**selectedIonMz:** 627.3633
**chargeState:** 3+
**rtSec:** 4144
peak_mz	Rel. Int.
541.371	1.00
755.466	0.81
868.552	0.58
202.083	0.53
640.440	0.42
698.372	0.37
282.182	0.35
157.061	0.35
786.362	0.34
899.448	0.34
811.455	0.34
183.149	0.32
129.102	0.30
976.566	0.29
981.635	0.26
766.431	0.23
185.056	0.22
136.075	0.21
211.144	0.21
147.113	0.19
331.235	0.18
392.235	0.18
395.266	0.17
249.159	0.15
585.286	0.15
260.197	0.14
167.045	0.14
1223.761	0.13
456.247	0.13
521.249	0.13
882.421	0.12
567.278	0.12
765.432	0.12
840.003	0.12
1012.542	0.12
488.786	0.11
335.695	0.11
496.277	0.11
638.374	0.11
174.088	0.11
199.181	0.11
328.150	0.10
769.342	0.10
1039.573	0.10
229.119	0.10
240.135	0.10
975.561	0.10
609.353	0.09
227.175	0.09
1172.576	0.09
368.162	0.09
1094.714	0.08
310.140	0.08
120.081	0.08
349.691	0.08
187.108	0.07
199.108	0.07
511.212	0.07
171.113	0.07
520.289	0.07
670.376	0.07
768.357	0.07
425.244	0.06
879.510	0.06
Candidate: SNPTEKEIIIDVPLALK
Estimated confidence: 80%
Alternative assignments: SNPTEKEIILDVPLALK 20%
Leucine and isoleucine cannot be told apart here.
Precursor neutral mass: 1879.068 Da
Peak labels, assuming the first: 541.371 y5 | 755.466 y7 | 868.552 y8 | 202.083 b2 | 640.440 y6 | 698.372 internal PTEKEI | 282.182 internal PLA | 786.362 b7 | 899.448 b8 | 183.149 internal PL-CO | 129.102 y1-H2O | 981.635 y9 | 185.056 b2-NH3 | 211.144 internal PL | 147.113 y1 | 331.235 y3 | 395.266 internal PLAL | 585.286 internal PTEKE | 260.197 y2 | 1223.761 y11 | 456.247 internal PTEK | 882.421 b8-NH3 | 840.003 y15++ | 174.088 a2 | 199.181 internal II-CO | 328.150 internal PTE | 769.342 b7-NH3 | 229.119 internal ID | 227.175 internal II | 1094.714 y10 | 310.140 internal PTE-H2O | 199.108 internal PT | 511.212 b5-H2O | 171.113 internal PT-CO | 768.357 b7-H2O

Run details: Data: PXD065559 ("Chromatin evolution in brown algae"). Sample conditions: organism: Undaria pinnatifida; medium: Provasoli enriched seawater; extract: acid-extracted histones, in-gel trypsin digest; method: Orbitrap Astral, data-dependent acquisition. The proteins were cleaved with trypsin. Fragmentation technique: HCD.